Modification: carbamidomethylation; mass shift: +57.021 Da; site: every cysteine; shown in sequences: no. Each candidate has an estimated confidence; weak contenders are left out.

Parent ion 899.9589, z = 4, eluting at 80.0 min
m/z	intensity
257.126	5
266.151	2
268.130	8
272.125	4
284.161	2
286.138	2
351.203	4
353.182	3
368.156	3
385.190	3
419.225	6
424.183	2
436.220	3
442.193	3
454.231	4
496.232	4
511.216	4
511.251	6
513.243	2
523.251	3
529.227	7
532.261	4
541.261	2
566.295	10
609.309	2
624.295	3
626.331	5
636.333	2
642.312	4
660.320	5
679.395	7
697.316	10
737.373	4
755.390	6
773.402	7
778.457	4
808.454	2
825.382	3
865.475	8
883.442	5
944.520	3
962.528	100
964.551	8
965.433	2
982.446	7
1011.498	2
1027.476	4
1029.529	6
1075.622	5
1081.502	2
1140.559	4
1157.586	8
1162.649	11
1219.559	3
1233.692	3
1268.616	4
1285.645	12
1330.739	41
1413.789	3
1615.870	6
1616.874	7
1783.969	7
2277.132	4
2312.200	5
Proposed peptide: TSTLEQLQQQQPAGSESPAPSTPASLPSVIFSGQK (99%)
Mods: none
Molecular formula: C155H250N42O56
Calculated mass: 3595.8006 Da
Explained intensity: 78%
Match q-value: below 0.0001
Residues whose order the peaks leave open: T1-E5, P12-S17, P18-A19, P20-T22, V29-I30, S32-K35
Annotated peaks:
257.126	5	internal QQ
266.151	2	internal PAP
268.130	8	internal PST-H2O
272.125	4	b3-H2O
284.161	2	internal PSV
286.138	2	internal PST
351.203	4	n/a
353.182	3	internal SPAP
368.156	3	n/a
385.190	3	n/a
419.225	6	y4
424.183	2	n/a
436.220	3	n/a
442.193	3	internal PAGSE
454.231	4	internal PAPST
496.232	4	n/a
511.216	4	n/a
511.251	6	n/a
513.243	2	internal QQQQ
523.251	3	n/a
529.227	7	internal PAGSES
532.261	4	b5
541.261	2	internal PSTPAS
566.295	10	y5
609.309	2	n/a
624.295	3	n/a
626.331	5	n/a
636.333	2	n/a
642.312	4	b6-H2O
660.320	5	b6
679.395	7	n/a
697.316	10	n/a
737.373	4	n/a
755.390	6	b7-H2O
773.402	7	b7
778.457	4	y7
808.454	2	y16^2+
825.382	3	n/a
865.475	8	y8
883.442	5	b8-H2O
944.520	3	y9-H2O
962.528	100	y9
964.551	8	n/a
965.433	2	n/a
982.446	7	n/a
1011.498	2	b9-H2O
1027.476	4	n/a
1029.529	6	b9
1075.622	5	y10
1081.502	2	n/a
1140.559	4	b10-NH3
1157.586	8	b10
1162.649	11	y11
1219.559	3	n/a
1233.692	3	y12
1268.616	4	b11-NH3
1285.645	12	b11
1330.739	41	y13
1413.789	3	y14-H2O
1615.870	6	y16
1616.874	7	y16 iso1
1783.969	7	y18
2277.132	4	n/a
2312.200	5	y24

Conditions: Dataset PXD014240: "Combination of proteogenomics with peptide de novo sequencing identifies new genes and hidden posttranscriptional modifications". Sample: Sordaria macrospora. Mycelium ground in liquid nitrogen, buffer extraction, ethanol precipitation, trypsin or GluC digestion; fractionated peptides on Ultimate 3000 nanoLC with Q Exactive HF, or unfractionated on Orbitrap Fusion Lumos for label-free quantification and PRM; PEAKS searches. Experimental condition: strain: R19027 (wild type); genotype: wild type; genome: PRJNA391581; material: mycelium; time: 7 days; medium: BMM liquid medium; method: trypsin digestion, pH 8. The proteins were cleaved with trypsin.